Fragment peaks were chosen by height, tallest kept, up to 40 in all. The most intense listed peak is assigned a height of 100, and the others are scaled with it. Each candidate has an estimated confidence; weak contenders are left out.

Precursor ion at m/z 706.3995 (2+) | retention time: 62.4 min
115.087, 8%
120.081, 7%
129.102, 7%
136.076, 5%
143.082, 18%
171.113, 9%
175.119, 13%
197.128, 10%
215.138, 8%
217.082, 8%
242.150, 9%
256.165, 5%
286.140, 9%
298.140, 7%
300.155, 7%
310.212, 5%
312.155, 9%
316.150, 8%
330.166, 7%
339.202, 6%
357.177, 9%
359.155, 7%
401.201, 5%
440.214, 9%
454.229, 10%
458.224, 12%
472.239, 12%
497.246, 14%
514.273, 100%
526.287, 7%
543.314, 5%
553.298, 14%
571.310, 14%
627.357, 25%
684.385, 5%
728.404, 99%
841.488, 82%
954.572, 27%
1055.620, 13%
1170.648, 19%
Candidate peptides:
1. AAVDTLITIPNQR [confident, 99%]
PTMs: none
Formula: C61H106N18O20
Calculated mass: 1410.7831 Da
Precursor mass error: +1.0 ppm
Matched intensity: 86%
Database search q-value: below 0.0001
Marked peaks: 115.087 (a(2)), 143.082 (b(2)), 171.113 (internal-AV), 175.119 (y(1)), 197.128 (internal-TL-H2O), 215.138 (internal-TL), 217.082 (internal-DT), 242.150 (b(3)), 286.140 (internal-AVD), 298.140 (internal-VDT-H2O), 312.155 (internal-DTL-H2O), 316.150 (internal-VDT), 330.166 (internal-DTL), 357.177 (b(4)), 440.214 (b(5)-H2O), 458.224 (b(5)), 497.246 (y(4)-NH3), 514.273 (y(4)), 543.314 (a(6)), 553.298 (b(6)-H2O), 571.310 (b(6)), 627.357 (y(5)), 728.404 (y(6)), 841.488 (y(7)), 954.572 (y(8)), 1055.620 (y(9)), 1170.648 (y(10))

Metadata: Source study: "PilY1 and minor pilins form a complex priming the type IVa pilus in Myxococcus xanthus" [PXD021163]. The sample is from Myxococcus xanthus DK 1622. Experimental condition: strain: DK1622 derivative. Proteins were cut into peptides with trypsin. Instrument = Q Exactive.